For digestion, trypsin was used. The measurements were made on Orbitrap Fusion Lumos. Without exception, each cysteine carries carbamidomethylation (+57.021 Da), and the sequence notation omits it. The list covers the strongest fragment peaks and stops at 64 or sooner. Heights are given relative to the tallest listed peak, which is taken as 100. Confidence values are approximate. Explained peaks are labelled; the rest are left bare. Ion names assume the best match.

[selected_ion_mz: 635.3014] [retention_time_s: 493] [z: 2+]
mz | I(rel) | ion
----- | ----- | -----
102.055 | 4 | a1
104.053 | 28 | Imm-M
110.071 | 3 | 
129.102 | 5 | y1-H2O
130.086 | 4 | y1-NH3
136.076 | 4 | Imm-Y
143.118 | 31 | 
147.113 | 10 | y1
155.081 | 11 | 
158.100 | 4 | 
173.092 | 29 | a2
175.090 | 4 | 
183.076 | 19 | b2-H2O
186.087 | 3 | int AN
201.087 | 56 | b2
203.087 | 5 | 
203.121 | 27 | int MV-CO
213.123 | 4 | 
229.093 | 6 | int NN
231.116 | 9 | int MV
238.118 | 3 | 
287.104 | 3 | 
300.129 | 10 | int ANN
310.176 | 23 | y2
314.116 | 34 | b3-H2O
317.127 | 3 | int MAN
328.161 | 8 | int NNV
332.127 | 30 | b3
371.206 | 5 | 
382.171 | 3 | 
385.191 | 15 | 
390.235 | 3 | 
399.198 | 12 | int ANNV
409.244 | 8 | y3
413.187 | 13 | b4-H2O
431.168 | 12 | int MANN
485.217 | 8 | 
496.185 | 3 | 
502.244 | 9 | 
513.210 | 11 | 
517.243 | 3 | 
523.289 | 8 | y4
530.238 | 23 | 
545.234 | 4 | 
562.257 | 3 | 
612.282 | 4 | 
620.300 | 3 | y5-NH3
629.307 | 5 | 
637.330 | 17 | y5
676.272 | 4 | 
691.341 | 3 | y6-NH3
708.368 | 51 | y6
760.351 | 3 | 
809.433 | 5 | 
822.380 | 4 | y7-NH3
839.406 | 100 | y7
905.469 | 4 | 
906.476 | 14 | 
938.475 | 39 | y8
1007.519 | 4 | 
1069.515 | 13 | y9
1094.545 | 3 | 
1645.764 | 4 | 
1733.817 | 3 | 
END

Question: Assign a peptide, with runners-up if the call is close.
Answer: EAMVMANNVYK, near certain, 99%

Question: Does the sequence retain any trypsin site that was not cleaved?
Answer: The peptide contains none.

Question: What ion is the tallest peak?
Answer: The m/z 839.406 peak is y7, meaning the last 7 residues (MANNVYK), charge 1+.

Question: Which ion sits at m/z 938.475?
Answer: The m/z 938.475 peak is y8, meaning the last 8 residues (VMANNVYK), charge 1+.

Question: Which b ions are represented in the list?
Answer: b2 and b3.